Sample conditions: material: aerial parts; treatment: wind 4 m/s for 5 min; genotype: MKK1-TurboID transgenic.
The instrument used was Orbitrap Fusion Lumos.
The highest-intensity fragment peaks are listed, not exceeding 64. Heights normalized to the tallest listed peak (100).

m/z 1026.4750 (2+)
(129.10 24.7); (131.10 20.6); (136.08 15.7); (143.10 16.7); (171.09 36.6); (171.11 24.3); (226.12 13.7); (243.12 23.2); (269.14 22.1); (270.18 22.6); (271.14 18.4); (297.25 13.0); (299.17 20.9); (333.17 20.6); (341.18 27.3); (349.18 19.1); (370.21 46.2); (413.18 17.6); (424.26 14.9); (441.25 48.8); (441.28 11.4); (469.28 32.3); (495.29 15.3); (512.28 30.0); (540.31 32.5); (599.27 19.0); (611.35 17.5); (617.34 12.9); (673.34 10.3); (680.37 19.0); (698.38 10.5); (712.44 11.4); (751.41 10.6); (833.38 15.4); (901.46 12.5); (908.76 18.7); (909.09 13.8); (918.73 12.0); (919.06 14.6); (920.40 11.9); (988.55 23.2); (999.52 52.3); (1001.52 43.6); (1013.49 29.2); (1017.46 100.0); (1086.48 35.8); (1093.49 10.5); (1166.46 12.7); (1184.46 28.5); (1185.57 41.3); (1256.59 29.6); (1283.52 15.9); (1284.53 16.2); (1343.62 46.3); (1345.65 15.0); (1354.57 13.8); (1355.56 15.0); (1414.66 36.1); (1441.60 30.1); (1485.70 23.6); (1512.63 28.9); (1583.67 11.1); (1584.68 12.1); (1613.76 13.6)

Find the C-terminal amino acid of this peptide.
It is arginine (R).

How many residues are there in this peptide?
Residues: 21.

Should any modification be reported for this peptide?
Yes. Modification entry: phosphorylation on S12.

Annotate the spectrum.
immonium Y at 136.08, b(2) at 171.11, b(3) at 270.18, internal AGAA at 271.14, internal AVAG at 299.17, y(3) at 349.18, a(6) at 441.28, b(6) at 469.28, b(7) at 540.31, y(5) at 599.27, b(8) at 611.35, b(9)-H2O at 680.37, b(9) at 698.38, b(10)-H2O at 751.41, y(7) at 833.38, y(8) at 920.40, y(9) at 1017.46, y(10)-H3PO4 at 1086.48, y(10)-H2O at 1166.46, y(10) at 1184.46, y(12)-H3PO4 at 1256.59, y(11) at 1283.52, y(11) isotope at 1284.53, y(13)-H3PO4 at 1343.62, y(12) at 1354.57, y(12) isotope at 1355.56, y(14)-H3PO4 at 1414.66, y(13) at 1441.60, y(15)-H3PO4 at 1485.70, y(14) at 1512.63, y(15) at 1583.67, y(15) isotope at 1584.68, y(17)-H3PO4 at 1613.76

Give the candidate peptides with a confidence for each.
VAVAGAAASAVS[Phospho]PSSFSYSSR
Confidence: 99%
Other candidates: none

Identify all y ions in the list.
y3, y5, y7, y8, y9, y10, y11, y12, y13, y14 and y15.